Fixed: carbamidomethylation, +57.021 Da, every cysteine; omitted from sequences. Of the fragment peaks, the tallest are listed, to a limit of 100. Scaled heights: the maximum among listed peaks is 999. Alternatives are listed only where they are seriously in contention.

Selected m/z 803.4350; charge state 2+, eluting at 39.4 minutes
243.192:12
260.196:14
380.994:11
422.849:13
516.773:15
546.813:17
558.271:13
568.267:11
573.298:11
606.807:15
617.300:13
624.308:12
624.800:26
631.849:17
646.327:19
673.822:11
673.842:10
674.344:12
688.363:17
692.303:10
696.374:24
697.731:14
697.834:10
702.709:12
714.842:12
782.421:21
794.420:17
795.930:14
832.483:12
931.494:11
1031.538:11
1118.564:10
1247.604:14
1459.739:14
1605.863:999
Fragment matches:
- 260.196: y2
- 832.483: y7
- 631.849: y11++
- 696.374: y12++
- 1031.538: b9
- 1118.564: b10
- 1247.604: b11
- 624.308: b11++
- 673.842: b12++
- 794.420: parent-H2O++
- 1605.863: parent
- 674.344: b12++ isotope
Best candidate: TIESETLRTSEVIK (prob. 90%)
Formula: C68H120N18O26 | Theoretical neutral mass: 1604.8621 Da | Mass error: -4.2 ppm | Intensity explained: 78% | Cleavages seen: 7 of 13 | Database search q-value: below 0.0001 | Measured neutral mass: 1604.855 Da

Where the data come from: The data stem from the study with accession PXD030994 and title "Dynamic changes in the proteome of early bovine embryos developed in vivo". Organism(s): Bos taurus. Experimental condition: strain: Holstein (donor dams); material: pooled embryos; setting: developed in vivo; time: blastocyst. Peptides were produced with trypsin as the protease. Spectrometer: timsTOF Pro.